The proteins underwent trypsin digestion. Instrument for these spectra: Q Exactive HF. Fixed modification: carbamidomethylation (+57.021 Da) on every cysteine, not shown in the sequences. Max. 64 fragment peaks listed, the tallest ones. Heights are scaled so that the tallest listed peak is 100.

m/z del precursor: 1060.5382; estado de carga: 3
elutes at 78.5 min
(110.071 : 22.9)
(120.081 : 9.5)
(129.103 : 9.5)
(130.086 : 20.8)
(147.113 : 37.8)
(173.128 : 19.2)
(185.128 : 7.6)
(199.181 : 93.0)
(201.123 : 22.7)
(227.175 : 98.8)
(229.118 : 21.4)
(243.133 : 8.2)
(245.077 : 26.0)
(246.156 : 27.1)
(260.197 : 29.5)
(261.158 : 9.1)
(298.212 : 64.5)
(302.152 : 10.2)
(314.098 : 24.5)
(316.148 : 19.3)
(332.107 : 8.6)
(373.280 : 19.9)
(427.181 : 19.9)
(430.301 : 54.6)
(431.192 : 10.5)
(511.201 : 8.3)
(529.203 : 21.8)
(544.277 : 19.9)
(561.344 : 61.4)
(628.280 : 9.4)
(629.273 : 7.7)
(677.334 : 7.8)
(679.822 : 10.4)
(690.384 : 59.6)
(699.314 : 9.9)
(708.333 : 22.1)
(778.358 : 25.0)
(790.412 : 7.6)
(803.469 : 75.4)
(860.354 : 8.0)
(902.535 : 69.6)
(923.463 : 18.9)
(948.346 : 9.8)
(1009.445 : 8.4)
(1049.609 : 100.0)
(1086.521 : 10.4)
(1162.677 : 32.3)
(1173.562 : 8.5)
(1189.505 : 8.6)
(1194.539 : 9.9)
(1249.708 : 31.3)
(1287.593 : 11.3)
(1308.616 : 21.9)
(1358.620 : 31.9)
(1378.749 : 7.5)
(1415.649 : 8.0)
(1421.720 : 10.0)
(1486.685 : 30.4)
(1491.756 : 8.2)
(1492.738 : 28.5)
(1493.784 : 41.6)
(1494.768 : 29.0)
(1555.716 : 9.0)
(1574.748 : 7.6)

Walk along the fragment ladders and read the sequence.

A precursor at m/z 1060.5382 with charge 3+ means a neutral mass of 3178.593 Da.

The y ladder begins at 19.018 (water plus a proton) and is read from the C-terminus:
y1 147.113: +128.095 = K
y2 260.197: +113.084 = L/I
y3 373.280: +113.083 = L/I
y4 430.301: +57.021 = G
y5 561.344: +131.043 = M
y6 690.384: +129.040 = E
y7 803.469: +113.085 = L/I
y8 902.535: +99.066 = V
y9 1049.609: +147.074 = F
y10 1162.677: +113.068 = L/I
y11 1249.708: +87.031 = S
y12 1378.749: +129.041 = E
y13 1493.784: +115.035 = D
Between the last y ion and the whole peptide (MH+): 1685.82 = a stretch of undetermined residues

We read the b series from the N-terminus, starting from a proton (1.007):
b2 227.175: +226.168 = perhaps L/I + L/I
b3 298.212: +71.037 = A
b(n) 923.463: +625.251 = a stretch of undetermined residues
b(n) 1086.521: +163.058 = Y
b(n) 1173.562: +87.041 = S
b(n) 1287.593: +114.031 = N
b(n) 1358.620: +71.027 = A
b(n) 1415.649: +57.029 = G
b(n) 1486.685: +71.036 = A

Joining the ladders at b 1486.685 and y 1493.784: 200.14 = a stretch of undetermined residues

Combined: <gap 226.168>A<gap 625.251>YSNAGA<gap 200.14>DESLFVLEMGLLK. These steps give only the mass of each gap. L stands for leucine or isoleucine, which have the same mass.

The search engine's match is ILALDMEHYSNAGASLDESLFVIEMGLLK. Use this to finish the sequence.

IL accounts for the 226.168 gap (calc. 226.168).
LDMEH accounts for the 625.251 gap (calc. 625.253).
SL accounts for the 200.14 gap (calc. 200.116).
Calculated mass 3178.593 Da; observed 3178.593 Da.

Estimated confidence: 0.99
Fragment ions: imm H 110.071, imm F 120.081, y1-H2O 129.103, y1-NH3 130.086, y1 147.113, int SL-CO 173.128, int LA 185.128, a2 199.181, int SL 201.123, b2 227.175, int LD 229.118, int IE 243.133, int DE 245.077, y2 260.197, int LF 261.158, b3 298.212, int MGL 302.152, int DES-H2O 314.098, int SLD 316.148, int DES 332.107, y3 373.280, y4 430.301, int ALDM 431.192, y5 561.344, b12(2+) 679.822, y6 690.384, b13(2+) 708.333, b15-H2O(2+) 778.358, y7 803.469, y8 902.535, b8 923.463, b19(2+) 1009.445, y9 1049.609, b9 1086.521, y10 1162.677, b10 1173.562, y11 1249.708, b11 1287.593, b12 1358.620, y12 1378.749, b13 1415.649, b14 1486.685, y13 1493.784, b15-H2O 1555.716